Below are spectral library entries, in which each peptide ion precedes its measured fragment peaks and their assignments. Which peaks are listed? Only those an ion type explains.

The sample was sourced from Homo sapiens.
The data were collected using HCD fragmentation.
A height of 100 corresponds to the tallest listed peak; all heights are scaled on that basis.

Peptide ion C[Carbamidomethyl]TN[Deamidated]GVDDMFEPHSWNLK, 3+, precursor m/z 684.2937
147.113	17	y1
159.092	5	immonium W
200.139	12	int NL-CO
228.134	10	int NL
234.091	51	a2
235.118	25	int PH
260.196	11	y2
262.086	28	b2
272.124	5	int N[Deamidated]GV
277.118	12	int FE
362.100	10	int DDM
374.239	13	y3
387.150	9	int N[Deamidated]GVD
392.707	10	y6++
441.235	27	y7++
560.317	12	y4
644.813	5	y10++
647.352	36	y5
702.314	9	y11++
735.363	7	int PHSWNL
745.249	5	b7-H2O
759.841	18	y12++
763.258	5	b7
837.882	10	y14++
838.385	12	y14++ iso1
864.435	9	y7-NH3
881.462	100	y7
886.892	11	y15-NH3++
895.403	20	y15++
993.488	8	y8-NH3
1010.511	20	y8
1157.578	23	y9
1288.609	8	y10
1289.619	9	y10 iso1
Posterior probability: 99%

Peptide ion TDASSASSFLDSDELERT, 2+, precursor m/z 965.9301
159.077	17	int AS
189.087	10	a2
217.082	56	b2
270.107	9	b3-H2O
276.166	24	y2
288.118	47	b3
357.141	22	b4-H2O
375.151	13	b4
405.208	14	y3
444.173	16	b5-H2O
462.189	10	b5
515.216	13	b6-H2O
518.297	20	y4
533.223	16	b6
602.241	10	b7-H2O
647.338	28	y5
762.366	17	y6
836.340	12	b9-H2O
849.396	53	y7
949.420	8	b10-H2O
1077.504	76	y9
1224.575	56	y10
1311.606	67	y11
1398.639	100	y12
1469.668	38	y13
1556.708	26	y14
1643.734	16	y15
Posterior probability: 99%

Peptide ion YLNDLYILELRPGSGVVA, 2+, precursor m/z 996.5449
189.123	6	y2
230.078	9	int ND
249.160	44	a2
277.155	35	b2
299.136	8	int PGSG
343.161	47	int LND
345.217	6	y4
390.238	5	int LYI
391.197	12	b3
392.179	9	int DLY
398.203	21	int PGSGV
456.244	8	int LNDL
488.214	7	b4-H2O
489.199	17	b4-NH3
497.271	12	int PGSGVV
505.266	6	int DLYI
506.225	54	b4
586.320	56	y7
591.312	19	a5
602.285	13	b5-NH3
619.308	18	b5
742.419	41	y8
765.344	14	b6-NH3
782.372	16	b6
855.504	65	y9
878.433	8	b7-NH3
895.458	11	b7
984.547	65	y10
1097.632	100	y11
1210.717	91	y12
1373.779	82	y13
1406.770	48	b11
1486.870	13	y14
Posterior probability: 99%